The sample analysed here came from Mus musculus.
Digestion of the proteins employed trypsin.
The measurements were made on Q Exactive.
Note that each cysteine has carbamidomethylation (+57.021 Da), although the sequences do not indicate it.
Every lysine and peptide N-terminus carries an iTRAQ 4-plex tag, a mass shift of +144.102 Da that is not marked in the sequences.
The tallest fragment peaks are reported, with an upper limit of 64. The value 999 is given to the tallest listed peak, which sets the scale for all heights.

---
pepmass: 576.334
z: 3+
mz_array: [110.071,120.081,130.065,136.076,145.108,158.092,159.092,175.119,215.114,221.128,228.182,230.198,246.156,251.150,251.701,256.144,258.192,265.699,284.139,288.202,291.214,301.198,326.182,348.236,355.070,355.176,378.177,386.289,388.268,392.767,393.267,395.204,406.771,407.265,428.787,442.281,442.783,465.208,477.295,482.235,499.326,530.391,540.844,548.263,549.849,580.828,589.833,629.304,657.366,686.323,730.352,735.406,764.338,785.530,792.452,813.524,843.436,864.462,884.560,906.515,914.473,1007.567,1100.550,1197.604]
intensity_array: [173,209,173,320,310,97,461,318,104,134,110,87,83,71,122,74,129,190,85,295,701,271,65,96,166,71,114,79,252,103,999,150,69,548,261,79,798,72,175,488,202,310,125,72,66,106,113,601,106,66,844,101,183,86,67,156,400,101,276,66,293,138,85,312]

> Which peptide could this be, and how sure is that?
1. LKPWALTFSYGR [99%]

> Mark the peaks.
120.081: imm F | 136.076: imm Y | 145.108: tag ion | 158.092: y1-NH3 | 159.092: imm W | 175.119: y1 | 215.114: y2-NH3 | 230.198: a1 | 256.144: internal PW-CO | 258.192: b1 | 265.699: b2++ | 284.139: internal PW | 355.176: internal PWA | 378.177: y3-NH3 | 395.204: y3 | 407.265: b4++ | 442.783: b5++ | 465.208: y4-NH3 | 482.235: y4 | 499.326: b6++ | 530.391: b2 | 540.844: b7-H2O++ | 549.849: b7++ | 629.304: y5 | 730.352: y6 | 735.406: y11++ | 785.530: a4 | 813.524: b4 | 843.436: y7 | 884.560: b5 | 914.473: y8 | 1100.550: y9 | 1197.604: y10

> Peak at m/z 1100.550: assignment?
The peak at m/z 1100.550 belongs to y9, i.e. the last 9 residues (WALTFSYGR), charge 1+.

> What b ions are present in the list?
b1, b2, b4, b5, b6 and b7.